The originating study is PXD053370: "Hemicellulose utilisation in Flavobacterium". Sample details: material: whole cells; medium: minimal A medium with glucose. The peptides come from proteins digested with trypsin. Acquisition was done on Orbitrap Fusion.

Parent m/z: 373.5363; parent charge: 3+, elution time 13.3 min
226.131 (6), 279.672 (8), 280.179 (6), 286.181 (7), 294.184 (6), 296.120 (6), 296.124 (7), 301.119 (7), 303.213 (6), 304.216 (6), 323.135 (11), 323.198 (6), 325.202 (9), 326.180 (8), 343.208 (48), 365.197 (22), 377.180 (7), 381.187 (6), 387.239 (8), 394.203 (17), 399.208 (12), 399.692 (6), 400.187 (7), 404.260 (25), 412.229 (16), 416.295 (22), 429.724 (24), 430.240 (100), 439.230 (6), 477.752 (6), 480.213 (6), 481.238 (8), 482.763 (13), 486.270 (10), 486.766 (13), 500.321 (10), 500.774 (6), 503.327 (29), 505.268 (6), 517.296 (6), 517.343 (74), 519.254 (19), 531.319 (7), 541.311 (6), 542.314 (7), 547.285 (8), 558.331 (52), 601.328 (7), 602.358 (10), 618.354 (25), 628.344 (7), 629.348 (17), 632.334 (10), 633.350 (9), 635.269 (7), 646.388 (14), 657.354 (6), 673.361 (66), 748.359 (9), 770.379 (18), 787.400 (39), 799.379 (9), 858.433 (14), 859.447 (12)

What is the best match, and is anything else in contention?
FLANDKSPAR
Estimated confidence: very strong, 99%

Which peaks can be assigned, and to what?
* 430.24 = y4
* 673.36 = y6
* 558.33 = y5
* 343.21 = y3
* 787.40 = y7
* 429.72 = y8++
* 770.38 = y7-NH3
* 394.20 = y7++
* 412.23 = y4-H2O
* 858.43 = y8
* 486.27 = y9++
* 326.18 = y3-NH3
* 279.67 = y5++
* 477.75 = y9-NH3++
* 541.31 = y5-NH3